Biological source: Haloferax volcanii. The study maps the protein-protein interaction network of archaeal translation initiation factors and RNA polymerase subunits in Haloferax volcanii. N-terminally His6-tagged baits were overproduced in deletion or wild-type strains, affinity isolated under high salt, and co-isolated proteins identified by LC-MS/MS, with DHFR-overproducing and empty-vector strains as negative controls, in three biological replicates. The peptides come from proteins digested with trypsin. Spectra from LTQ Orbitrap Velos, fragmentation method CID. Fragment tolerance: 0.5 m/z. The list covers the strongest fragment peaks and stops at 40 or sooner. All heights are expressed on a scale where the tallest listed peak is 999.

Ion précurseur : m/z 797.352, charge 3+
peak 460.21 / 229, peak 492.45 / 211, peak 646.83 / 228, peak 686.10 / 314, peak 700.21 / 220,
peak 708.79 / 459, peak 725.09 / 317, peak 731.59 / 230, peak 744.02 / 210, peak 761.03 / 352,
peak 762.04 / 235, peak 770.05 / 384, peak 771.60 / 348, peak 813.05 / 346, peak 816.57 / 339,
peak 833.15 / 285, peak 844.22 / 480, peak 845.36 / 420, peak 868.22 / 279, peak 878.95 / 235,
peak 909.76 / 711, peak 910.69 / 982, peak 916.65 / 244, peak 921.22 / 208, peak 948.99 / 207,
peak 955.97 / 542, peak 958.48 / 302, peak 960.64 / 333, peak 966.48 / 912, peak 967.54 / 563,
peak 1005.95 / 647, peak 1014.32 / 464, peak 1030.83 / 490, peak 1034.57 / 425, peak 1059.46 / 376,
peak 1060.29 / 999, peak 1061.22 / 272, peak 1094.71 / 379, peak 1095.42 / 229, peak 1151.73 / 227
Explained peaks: 731.59 y7, 960.64 y9, 909.76 y16(2+), 1030.83 y18(2+), 1059.46 y19(2+), 1094.71 y20(2+), 460.21 b5, 878.95 b16(2+)
Peptide call: DSAGEIAEDHFEEDNPAVVMSK
Confidence: highly likely
Molecular formula: C100H152N26O40S; Calculated monoisotopic mass: 2389.0380 Da; Backbone bonds with an ion: 8 of 21; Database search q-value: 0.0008; Source protein: DNA-directed RNA polymerase subunit Rpo1N (rpo1N, A0A558GC89); Residues: 764-785; Taxon: Haloferax volcanii; Observed mass: 2389.034 Da